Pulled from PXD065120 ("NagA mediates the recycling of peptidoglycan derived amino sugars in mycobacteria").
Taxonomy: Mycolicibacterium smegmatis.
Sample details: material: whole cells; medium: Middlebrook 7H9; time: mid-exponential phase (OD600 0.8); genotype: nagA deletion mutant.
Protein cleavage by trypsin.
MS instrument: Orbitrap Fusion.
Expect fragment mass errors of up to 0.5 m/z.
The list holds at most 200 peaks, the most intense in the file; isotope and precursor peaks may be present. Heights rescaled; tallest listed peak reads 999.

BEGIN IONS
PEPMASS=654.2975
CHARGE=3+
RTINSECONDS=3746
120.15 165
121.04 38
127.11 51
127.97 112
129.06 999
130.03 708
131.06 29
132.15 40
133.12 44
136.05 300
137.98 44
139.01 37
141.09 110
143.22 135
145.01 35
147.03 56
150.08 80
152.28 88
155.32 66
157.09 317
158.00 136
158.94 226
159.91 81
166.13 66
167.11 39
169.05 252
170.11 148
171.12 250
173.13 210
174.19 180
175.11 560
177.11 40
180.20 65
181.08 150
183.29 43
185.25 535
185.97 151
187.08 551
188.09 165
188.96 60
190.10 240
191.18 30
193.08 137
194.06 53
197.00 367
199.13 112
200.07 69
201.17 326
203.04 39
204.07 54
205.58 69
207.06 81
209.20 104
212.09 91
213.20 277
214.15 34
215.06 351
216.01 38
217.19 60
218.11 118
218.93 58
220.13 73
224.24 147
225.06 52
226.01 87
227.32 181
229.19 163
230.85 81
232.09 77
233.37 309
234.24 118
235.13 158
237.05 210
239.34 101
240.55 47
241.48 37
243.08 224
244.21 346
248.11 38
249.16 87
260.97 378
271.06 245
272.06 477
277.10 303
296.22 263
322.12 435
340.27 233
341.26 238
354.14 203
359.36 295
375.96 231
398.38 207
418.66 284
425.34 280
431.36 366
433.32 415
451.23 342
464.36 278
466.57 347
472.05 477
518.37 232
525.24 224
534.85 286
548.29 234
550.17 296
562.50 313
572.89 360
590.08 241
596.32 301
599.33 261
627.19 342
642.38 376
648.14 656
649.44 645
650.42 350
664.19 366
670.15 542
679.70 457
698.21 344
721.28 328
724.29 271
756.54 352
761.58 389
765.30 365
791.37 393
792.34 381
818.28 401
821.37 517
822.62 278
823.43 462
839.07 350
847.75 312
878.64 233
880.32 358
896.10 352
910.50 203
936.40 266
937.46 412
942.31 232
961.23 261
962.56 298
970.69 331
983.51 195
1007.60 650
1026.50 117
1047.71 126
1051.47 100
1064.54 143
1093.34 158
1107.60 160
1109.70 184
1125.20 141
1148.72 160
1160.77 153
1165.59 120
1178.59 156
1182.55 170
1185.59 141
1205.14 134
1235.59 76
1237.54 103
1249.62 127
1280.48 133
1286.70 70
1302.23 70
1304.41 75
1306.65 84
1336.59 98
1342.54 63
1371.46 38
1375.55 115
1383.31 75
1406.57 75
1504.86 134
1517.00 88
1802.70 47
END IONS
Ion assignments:
mz,ion
175.11,y1 +R
322.12,y2 +F
451.23,y3 +E
550.17,y4 +V
649.44,y5 +V
821.37,y7 +GD
936.40,y8 +D
1007.60,y9 +A
1237.54,y11 +VM
260.97,b2 +ME
724.29,b6
823.43,b7 +V
599.33,b11^2
157.09,y1-H2O
243.08,b2-H2O
120.15,imm(F)
136.05,imm(Y)
650.42,y5 iso1
Call: MEGKDYVMADGDVVEFR
Certainty: 0.99
PTMs: none | Molecular formula: C84H129N21O29S2 | Theoretical neutral mass: 1959.8706 Da | Share of listed intensity explained: 17% | Bonds covered: 12 of 16 | Precursor neutral mass: 1959.871 Da | Order not fixed by the main ion series: M1-E2, G3-Y6